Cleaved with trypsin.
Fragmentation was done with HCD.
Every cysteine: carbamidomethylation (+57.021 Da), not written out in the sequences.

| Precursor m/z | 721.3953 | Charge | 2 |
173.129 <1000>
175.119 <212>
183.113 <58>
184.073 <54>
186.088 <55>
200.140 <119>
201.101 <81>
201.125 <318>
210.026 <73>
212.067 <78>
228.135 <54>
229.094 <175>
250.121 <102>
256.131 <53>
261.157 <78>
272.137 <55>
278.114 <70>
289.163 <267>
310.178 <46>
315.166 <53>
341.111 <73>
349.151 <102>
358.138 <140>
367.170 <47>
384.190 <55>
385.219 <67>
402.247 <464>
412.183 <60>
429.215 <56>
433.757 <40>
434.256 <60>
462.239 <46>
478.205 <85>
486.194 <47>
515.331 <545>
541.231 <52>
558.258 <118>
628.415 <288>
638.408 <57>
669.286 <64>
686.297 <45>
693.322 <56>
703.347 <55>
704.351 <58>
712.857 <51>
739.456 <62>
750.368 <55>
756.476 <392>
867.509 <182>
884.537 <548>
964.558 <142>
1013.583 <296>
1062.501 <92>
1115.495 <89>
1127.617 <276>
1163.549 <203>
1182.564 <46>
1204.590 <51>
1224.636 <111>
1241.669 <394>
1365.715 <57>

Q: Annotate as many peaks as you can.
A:
a2	173.129
y1	175.119
b2-H2O	183.113
internal-IN-CO	200.140
internal-NN-CO	201.101
b2	201.125
internal-IN	228.135
internal-NN	229.094
y2-NH3	272.137
y2	289.163
b3	315.166
internal-NNE	358.138
y3-NH3	385.219
y3	402.247
b4-NH3	412.183
b4	429.215
y7-NH3(2+)	434.256
internal-NNEQ	486.194
y4	515.331
b5-NH3	541.231
b5	558.258
y5	628.415
b6-NH3	669.286
b6	686.297
y6-NH3	739.456
y6	756.476
y7-NH3	867.509
y7	884.537
y8	1013.583
y9	1127.617
y10-NH3	1224.636
y10	1241.669

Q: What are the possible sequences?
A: SINNEQQIILNR (firm, 99%)